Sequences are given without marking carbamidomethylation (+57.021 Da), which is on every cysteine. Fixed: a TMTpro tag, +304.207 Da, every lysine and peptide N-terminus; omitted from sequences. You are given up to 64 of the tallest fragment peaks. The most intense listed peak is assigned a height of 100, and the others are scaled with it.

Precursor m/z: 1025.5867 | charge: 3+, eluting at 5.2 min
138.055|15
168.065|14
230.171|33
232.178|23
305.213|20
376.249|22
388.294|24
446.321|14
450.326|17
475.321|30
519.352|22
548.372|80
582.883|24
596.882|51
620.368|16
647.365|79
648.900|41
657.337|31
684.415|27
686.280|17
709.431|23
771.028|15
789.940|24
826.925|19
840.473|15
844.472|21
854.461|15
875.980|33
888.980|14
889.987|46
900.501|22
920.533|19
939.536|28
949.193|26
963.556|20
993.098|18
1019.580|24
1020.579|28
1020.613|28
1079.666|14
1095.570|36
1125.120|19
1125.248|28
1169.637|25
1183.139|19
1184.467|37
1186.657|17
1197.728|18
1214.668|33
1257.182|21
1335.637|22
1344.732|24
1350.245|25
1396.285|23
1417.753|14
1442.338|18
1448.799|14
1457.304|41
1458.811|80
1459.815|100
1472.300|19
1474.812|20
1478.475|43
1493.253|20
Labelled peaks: 305.213 is cleaved tag, 376.249 is b1, 475.321 is b2, 519.352 is y4++, 548.372 is y2, 596.882 is b6++, 647.365 is b4, 648.900 is y6++, 684.415 is y7++, 686.280 is internal-PECEAV, 789.940 is b9++, 854.461 is b10++, 889.987 is b11++, 900.501 is y16+++, 939.536 is b12++, 1019.580 is parent-H2O+++, 1079.666 is b5, 1197.728 is y5, 1350.245 is y16++
Proposed peptide: AVGDKLPECEAVCGKPK
Confidence in the match: 99%
Lower-ranked matches: none in contention
Modified residues: only the fixed ones; Calculated monoisotopic mass: 3073.7410 Da; Matched intensity: 34%; Bond coverage: 11 of 16; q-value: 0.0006

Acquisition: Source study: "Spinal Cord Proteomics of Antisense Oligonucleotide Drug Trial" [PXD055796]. The biological source of the sample is Homo sapiens. Recorded for this sample: run type: fraction series; material: spinal cord tissue; extract: high-pH reversed-phase peptide fraction; fraction: 06. Proteins were proteolysed with trypsin. Spectra were acquired by HCD fragmentation; the instrument was Orbitrap Astral.